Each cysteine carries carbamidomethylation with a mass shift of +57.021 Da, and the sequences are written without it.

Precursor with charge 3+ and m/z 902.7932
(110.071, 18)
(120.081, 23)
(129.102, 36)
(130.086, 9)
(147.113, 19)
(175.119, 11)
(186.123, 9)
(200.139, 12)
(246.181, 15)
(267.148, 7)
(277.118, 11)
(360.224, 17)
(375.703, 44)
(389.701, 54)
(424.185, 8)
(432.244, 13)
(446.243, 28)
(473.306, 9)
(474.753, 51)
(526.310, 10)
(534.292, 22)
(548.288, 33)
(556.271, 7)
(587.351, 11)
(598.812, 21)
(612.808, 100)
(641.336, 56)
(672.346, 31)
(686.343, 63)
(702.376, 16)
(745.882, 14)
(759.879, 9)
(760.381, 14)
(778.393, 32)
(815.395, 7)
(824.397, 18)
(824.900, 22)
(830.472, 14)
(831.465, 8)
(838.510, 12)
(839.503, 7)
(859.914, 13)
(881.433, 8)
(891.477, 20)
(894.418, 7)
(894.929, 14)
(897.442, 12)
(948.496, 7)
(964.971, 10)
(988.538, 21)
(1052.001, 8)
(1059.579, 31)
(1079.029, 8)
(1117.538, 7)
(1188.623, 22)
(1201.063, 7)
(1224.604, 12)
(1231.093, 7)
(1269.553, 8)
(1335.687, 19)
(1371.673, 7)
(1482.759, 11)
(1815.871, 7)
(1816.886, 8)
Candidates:
  GRQLADHLGFEFFEASAKDNINVK 99%
Molecular formula: C121H184N34O37
Monoisotopic mass: 2705.3562 Da
Precursor mass error: +0.6 ppm
Explained peaks: [(110.071, "immonium H"), (120.081, "immonium F"), (129.102, "y1-H2O"), (130.086, "y1-NH3"), (147.113, "y1"), (200.139, "int AK"), (246.181, "y2"), (277.118, "int FE"), (360.224, "y3"), (389.701, "b7++"), (424.185, "int FEF"), (446.243, "b8++"), (473.306, "y4"), (474.753, "b9++"), (526.310, "b5"), (548.288, "b10++"), (587.351, "y5"), (612.808, "b11++"), (641.336, "b6"), (686.343, "b12++"), (702.376, "y6"), (759.879, "b13++"), (760.381, "b7-H2O"), (778.393, "b7"), (815.395, "b14-H2O++"), (824.397, "b14++"), (824.900, "b14++ iso1"), (830.472, "y7"), (859.914, "b15++"), (891.477, "b8"), (948.496, "b9"), (988.538, "y9"), (1052.001, "b19-NH3++"), (1059.579, "y10"), (1117.538, "b20++"), (1188.623, "y11"), (1224.604, "b11"), (1231.093, "b22++"), (1335.687, "y12"), (1371.673, "b12"), (1482.759, "y13")]

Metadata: Sample origin: Homo sapiens. Digest: trypsin. MS/MS fragmentation: HCD.